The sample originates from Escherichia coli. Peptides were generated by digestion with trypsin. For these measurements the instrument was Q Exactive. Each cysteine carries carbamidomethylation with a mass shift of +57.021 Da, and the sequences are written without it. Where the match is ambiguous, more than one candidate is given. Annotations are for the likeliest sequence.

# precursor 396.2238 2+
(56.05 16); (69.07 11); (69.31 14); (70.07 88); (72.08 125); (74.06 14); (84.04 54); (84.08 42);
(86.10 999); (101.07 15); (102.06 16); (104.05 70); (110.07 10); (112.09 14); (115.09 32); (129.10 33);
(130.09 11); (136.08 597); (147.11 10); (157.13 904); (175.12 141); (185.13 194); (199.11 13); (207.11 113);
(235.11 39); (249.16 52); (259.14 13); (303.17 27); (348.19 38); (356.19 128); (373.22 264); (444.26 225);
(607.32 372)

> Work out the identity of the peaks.
175.12 [y1], 373.22 [y3], 444.26 [y4], 607.32 [y5], 185.13 [b2], 348.19 [b3], 259.14 [y2-NH3], 356.19 [y3-NH3], 157.13 [a2], 199.11 [int PT], 207.11 [int YA-CO], 235.11 [int YA], 70.07 [immonium P], 74.06 [immonium T], 86.10 [immonium L/I], 112.09 [immonium R-NH3], 136.08 [immonium Y]

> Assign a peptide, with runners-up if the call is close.
- ALYAPTR (probable, 95%)

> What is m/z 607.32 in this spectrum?
Peak m/z 607.32 -> y5: the last 5 residues (YAPTR), charge 1+.

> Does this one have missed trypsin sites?
None.